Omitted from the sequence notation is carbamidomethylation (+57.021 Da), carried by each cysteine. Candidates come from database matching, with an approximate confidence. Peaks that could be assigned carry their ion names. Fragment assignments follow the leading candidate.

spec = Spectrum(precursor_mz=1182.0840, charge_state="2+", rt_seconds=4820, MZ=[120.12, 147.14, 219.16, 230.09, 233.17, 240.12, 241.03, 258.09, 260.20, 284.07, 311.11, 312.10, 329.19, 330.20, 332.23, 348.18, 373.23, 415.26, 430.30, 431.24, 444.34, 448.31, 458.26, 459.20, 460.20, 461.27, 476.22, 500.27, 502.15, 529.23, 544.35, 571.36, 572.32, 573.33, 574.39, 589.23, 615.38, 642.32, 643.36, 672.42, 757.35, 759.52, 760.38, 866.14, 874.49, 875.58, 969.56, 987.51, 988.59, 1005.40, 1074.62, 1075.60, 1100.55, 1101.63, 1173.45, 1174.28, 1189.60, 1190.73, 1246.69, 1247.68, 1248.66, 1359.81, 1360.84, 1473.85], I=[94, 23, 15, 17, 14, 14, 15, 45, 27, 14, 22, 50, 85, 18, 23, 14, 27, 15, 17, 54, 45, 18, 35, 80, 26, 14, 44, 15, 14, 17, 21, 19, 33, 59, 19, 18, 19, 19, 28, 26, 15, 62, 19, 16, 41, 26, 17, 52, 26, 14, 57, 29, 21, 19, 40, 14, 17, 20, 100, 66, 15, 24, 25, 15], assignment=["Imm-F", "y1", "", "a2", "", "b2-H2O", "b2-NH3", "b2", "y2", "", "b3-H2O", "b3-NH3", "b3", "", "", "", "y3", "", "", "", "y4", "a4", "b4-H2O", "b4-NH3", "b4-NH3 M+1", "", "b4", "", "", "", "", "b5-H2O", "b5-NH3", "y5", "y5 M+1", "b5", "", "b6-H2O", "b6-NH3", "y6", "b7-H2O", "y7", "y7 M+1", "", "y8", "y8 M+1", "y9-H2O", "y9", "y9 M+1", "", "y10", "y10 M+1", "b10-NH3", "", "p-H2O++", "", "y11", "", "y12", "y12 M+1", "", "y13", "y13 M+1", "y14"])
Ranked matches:
#1 QEAFLADDNLGDSLDSVEALIK (confidence 99%)
PTMs: none | Molecular formula: C102H163N25O39 | Monoisotopic mass: 2362.1540 Da | Matched intensity: 80% | Backbone bonds with an ion: 18 of 21 | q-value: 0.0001 | Taxon: Exaiptasia diaphana

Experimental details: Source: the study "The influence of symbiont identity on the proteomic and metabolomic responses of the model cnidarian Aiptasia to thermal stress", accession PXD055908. The material is from Exaiptasia diaphana. Recorded for this sample: material: host tissue fraction (symbionts removed). Protein cleavage by trypsin. Fragmentation by HCD; spectra measured on Orbitrap Fusion Lumos. The fragment scans are low resolution (about ±0.5 m/z).